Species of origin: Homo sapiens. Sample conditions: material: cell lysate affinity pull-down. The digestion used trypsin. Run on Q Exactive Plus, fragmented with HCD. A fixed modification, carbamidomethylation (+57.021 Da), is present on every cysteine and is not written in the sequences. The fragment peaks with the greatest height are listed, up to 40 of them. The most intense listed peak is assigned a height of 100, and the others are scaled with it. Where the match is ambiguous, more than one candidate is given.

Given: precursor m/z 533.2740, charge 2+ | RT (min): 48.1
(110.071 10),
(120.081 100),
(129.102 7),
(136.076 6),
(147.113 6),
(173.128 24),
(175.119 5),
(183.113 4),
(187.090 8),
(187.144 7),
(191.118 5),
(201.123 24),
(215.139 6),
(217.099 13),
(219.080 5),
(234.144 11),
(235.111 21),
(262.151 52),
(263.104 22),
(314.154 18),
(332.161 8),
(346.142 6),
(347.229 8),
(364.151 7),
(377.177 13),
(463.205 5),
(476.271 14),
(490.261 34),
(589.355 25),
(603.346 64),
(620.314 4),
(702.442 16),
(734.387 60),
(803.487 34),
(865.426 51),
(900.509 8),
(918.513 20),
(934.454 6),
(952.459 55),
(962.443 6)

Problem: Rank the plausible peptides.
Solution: {"LSMMLLDSR": "confident"}

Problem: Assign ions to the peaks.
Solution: y(1) = 175.119, y(2) = 262.151, y(3) = 377.177, y(4) = 490.261, y(5) = 603.346, y(6) = 734.387, y(7) = 865.426, y(8) = 952.459, b(2) = 201.123, b(3) = 332.161, b(4) = 463.205, y(8)-H2O = 934.454, b(2)-H2O = 183.113, b(3)-H2O = 314.154, a(2) = 173.128, int SM = 219.080